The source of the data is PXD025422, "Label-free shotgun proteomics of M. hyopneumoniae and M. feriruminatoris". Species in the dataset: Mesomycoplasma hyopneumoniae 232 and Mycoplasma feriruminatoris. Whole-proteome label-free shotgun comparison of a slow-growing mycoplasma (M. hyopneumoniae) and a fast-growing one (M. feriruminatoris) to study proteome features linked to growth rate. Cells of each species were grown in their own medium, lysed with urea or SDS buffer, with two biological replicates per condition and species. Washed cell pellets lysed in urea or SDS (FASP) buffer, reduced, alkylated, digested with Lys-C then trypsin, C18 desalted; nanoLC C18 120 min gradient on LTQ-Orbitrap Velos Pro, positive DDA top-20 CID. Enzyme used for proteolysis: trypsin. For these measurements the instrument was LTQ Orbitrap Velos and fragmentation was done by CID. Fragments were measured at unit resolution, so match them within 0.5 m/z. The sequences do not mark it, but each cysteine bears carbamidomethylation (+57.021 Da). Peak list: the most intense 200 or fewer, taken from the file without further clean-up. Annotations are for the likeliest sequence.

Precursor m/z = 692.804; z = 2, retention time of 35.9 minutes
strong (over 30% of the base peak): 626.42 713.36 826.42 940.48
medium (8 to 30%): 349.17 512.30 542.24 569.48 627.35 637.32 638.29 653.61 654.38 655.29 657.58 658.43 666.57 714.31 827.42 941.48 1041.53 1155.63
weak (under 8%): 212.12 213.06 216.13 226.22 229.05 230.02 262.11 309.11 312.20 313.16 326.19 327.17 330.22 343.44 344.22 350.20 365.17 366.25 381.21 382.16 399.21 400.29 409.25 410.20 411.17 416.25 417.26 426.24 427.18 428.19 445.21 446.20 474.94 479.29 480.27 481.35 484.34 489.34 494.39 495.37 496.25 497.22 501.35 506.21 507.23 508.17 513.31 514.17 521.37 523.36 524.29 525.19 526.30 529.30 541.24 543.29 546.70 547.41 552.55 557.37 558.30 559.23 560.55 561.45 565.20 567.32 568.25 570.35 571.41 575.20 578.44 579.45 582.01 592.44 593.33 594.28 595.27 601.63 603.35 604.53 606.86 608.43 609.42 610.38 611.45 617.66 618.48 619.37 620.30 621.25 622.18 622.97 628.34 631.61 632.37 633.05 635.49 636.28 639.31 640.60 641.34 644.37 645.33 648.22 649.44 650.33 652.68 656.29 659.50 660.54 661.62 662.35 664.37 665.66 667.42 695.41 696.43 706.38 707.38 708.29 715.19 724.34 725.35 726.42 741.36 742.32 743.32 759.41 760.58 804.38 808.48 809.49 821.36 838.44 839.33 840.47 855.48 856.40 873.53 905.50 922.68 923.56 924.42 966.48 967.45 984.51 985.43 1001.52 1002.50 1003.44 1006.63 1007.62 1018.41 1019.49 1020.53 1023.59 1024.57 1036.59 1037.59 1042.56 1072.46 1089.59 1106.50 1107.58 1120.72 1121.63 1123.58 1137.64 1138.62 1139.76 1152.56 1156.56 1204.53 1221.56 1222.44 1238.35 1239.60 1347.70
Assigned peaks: 262.11 (y2); 349.17 (y3); 512.30 (y4); 626.42 (y5); 713.36 (y6); 826.42 (y7); 940.48 (y8); 1041.53 (y9); 1155.63 (y10); 344.22 (b3); 445.21 (b4); 559.23 (b5); 1036.59 (b9); 695.41 (y6-H2O); 1023.59 (y9-H2O); 1137.64 (y10-H2O); 1138.62 (y10-NH3); 569.48 (y10-H2O++); 327.17 (b3-NH3); 427.18 (b4-H2O); 428.19 (b4-NH3); 541.24 (b5-H2O); 542.24 (b5-NH3); 654.38 (b6-H2O); 655.29 (b6-NH3); 741.36 (b7-H2O); 742.32 (b7-NH3); 855.48 (b8-H2O); 856.40 (b8-NH3); 1018.41 (b9-H2O); 1019.49 (b9-NH3); 644.37 (a6); 350.20 (y3 13C); 446.20 (b4 13C); 513.31 (y4 13C); 543.29 (b5-NH3 13C); 627.35 (y5 13C); 656.29 (b6-NH3 13C); 714.31 (y6 13C); 743.32 (b7-NH3 13C); 827.42 (y7 13C); 941.48 (y8 13C); 1020.53 (b9-NH3 13C); 1037.59 (b9 13C); 1042.56 (y9 13C); 1139.76 (y10-NH3 13C); 1156.56 (y10 13C)
Putative peptide: DNNTNLSNYSDK
Probability correct: 0.99
PTMs: none
Backbone bonds with an ion: 9 of 11
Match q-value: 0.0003
Precursor neutral mass: 1383.593 Da